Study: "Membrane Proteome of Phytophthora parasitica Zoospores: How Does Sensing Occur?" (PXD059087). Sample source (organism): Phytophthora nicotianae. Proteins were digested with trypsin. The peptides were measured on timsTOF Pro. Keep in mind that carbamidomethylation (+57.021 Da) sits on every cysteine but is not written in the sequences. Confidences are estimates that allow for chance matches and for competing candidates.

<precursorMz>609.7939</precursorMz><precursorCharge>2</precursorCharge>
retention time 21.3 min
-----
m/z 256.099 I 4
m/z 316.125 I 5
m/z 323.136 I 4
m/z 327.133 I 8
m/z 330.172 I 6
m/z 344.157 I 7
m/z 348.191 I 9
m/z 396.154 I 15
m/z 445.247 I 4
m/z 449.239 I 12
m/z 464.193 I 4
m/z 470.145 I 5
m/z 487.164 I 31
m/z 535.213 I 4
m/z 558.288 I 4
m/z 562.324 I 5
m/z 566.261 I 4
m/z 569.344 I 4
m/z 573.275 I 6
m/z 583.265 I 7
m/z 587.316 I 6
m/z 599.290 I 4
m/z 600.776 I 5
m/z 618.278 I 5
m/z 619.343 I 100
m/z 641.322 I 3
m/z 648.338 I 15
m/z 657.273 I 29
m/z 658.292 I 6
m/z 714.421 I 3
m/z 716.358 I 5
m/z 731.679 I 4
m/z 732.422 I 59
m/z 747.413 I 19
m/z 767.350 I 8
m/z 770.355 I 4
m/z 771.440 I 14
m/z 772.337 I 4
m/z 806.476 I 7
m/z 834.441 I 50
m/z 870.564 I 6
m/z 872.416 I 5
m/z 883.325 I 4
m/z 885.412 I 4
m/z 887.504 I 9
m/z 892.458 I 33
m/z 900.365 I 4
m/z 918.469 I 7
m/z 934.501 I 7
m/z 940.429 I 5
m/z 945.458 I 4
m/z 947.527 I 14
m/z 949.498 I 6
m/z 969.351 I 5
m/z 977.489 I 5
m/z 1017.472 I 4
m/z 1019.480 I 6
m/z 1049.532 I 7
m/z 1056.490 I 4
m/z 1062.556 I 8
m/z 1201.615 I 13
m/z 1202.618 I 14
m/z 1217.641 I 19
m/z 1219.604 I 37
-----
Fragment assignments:
348.191 → y3 +SNK
449.239 → y4 +T
562.324 → y5 +L
619.343 → y6 +G
732.422 → y7 +L
892.458 → y8 +C
256.099 → b3 +(pyro)-QGS
327.133 → b4 +A
487.164 → b5 +C
657.273 → b7 +LG
770.355 → b8 +L
714.421 → y7-H2O
940.429 → b10-H2O
Best candidate: (pyro)-QGSACLGLTSNK [99%]
PTMs: cyclisation to pyroglutamate on the N-terminus
Chemical formula: C49H83N15O19S
Monoisotopic mass: 1217.5710 Da
Backbone bonds with an ion: 7 of 11
Taxon: Phytophthora nicotianae
Neutral mass: 1217.573 Da